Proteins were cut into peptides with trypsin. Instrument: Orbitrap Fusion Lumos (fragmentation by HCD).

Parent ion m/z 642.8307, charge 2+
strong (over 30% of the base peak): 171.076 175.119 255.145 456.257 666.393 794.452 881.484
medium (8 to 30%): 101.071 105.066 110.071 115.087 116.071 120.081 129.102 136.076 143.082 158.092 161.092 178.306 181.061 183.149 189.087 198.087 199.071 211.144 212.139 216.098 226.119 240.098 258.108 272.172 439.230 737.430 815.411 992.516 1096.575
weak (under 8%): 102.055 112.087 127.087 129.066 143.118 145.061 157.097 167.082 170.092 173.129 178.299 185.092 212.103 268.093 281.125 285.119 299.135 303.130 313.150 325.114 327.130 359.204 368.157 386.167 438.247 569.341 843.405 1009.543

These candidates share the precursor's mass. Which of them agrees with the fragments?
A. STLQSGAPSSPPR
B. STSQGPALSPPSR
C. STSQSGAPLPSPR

Option C, STSQSGAPLPSPR. Matched ions (b and y): 5 for A, 7 for B and 12 for C.

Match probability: 99%
Peak identities: 101.071 = imm(Q) | 112.087 = imm(R-17) | 129.066 = internal-GA | 145.061 = internal-SG | 157.097 = internal-PS-28 | 158.092 = y1-17 | 161.092 = a2 | 167.082 = internal-PS-18 | 171.076 = b2-18 | 175.119 = y1 | 183.149 = internal-PL-28 | 185.092 = internal-PS | 189.087 = b2 | 198.087 = internal-SQ-18 | 211.144 = internal-PL | 216.098 = internal-SQ | 226.119 = internal-GAP | 255.145 = y2-17 | 258.108 = b3-18 | 272.172 = y2 | 285.119 = internal-SQS-18 | 303.130 = internal-SQS | 313.150 = internal-SGAP | 359.204 = y3 | 386.167 = b4-18 | 438.247 = y4-18 | 439.230 = y4-17 | 456.257 = y4 | 569.341 = y5 | 666.393 = y6 | 737.430 = y7 | 794.452 = y8 | 881.484 = y9 | 992.516 = y10-17 | 1009.543 = y10 | 1096.575 = y11